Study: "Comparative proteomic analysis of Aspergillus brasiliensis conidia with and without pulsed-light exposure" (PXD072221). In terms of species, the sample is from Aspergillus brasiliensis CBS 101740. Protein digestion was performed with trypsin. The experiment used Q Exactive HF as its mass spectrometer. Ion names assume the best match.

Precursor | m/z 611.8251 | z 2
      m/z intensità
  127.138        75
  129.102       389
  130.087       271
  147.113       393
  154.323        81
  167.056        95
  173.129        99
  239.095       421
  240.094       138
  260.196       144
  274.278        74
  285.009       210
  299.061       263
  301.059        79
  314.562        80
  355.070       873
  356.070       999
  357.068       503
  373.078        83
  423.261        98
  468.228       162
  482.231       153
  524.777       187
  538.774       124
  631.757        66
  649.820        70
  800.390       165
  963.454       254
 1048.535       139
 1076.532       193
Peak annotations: 147.11 -> y1 | 260.20 -> y2 | 423.26 -> y3 | 800.39 -> b7 | 963.45 -> b8 | 482.23 -> b8++ | 1076.53 -> b9 | 538.77 -> b9++ | 129.10 -> y1-H2O | 130.09 -> y1-NH3
Proposed peptides:
1) AGKEREEYLK - strong, 90%
Mods: none; Monoisotopic mass: 1221.6354 Da; Intensity explained: 32%; Protein: 5-methyltetrahydropteroyltriglutamate--homocysteine S-methyltransferase (ASPBRDRAFT_31046, A0A1L9UI03); Organism: Aspergillus brasiliensis; Neutral mass: 1221.636 Da; Stretches of unproven order: A1-E7